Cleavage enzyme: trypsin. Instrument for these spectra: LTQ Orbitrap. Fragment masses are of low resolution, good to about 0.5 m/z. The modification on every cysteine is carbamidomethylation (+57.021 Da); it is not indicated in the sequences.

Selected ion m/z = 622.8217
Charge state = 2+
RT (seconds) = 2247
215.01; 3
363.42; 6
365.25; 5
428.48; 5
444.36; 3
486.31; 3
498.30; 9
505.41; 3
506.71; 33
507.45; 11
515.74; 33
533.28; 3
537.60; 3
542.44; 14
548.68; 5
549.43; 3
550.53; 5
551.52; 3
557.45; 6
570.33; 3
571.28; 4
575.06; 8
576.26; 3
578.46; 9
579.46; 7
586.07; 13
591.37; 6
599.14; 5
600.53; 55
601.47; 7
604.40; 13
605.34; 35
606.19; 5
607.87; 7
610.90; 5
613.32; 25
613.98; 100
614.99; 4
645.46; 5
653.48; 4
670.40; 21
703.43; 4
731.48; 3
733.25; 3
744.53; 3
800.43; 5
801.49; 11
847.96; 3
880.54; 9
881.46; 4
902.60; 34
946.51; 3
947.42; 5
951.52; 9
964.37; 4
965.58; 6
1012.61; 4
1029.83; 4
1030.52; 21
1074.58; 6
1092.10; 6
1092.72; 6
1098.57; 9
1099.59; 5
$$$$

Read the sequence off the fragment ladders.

For the precursor at m/z 622.8217 in charge state 2+, the neutral mass is 1243.629 Da.

y series, read from the C-terminus, starting from water plus a proton (19.018):
y? 428.48: +409.46 = a gap, not read here
y? 542.44: +113.96 = N
y? 670.40: +127.96 = K/Q
y? 801.49: +131.09 = M
y? 902.60: +101.11 = T
y? 1030.52: +127.92 = K/Q
The last y ion falls 214.12 short of MH+, which corresponds to a gap consistent with D + V, or L/I + T

b ladder as read from the N-terminus, with a proton (1.007) as the base:
b? 444.36: +443.35 = a gap, not read here
b? 703.43: +259.07 = a gap consistent with C(+57.02) + V, or K/Q + M
b? 964.37: +260.94 = a gap consistent with C(+57.02) + T, or F + N, or M(+15.99) + N
b? 1092.72: +128.35 = K/Q
Remainder from the last b ion to MH+ minus water: 133.91 = a gap, not read here

The complement of y 428.48 lies 147.21 from b 964.37: F

Together the steps give [214.12](K/Q)TM(K/Q)NF(K/Q)[133.91], with each open stretch written as its mass.

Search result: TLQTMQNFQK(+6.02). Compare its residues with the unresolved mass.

Gap 214.12 -> TL (214.132)
Gap 133.91 -> K(+6.02) (134.115)
The whole peptide comes to 1243.633 Da, against 1243.629 measured.

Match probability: 99%
Assignments:
428.48  y3
542.44  y4
670.40  y5
801.49  y6
902.60  y7
1030.52  y8
515.74  y8++
444.36  b4
703.43  b6
964.37  b8
1092.72  b9
653.48  y5-NH3
1012.61  y8-H2O
557.45  b5-H2O
800.43  b7-NH3
946.51  b8-H2O
947.42  b8-NH3
1074.58  b9-H2O
613.98  prec-H2O++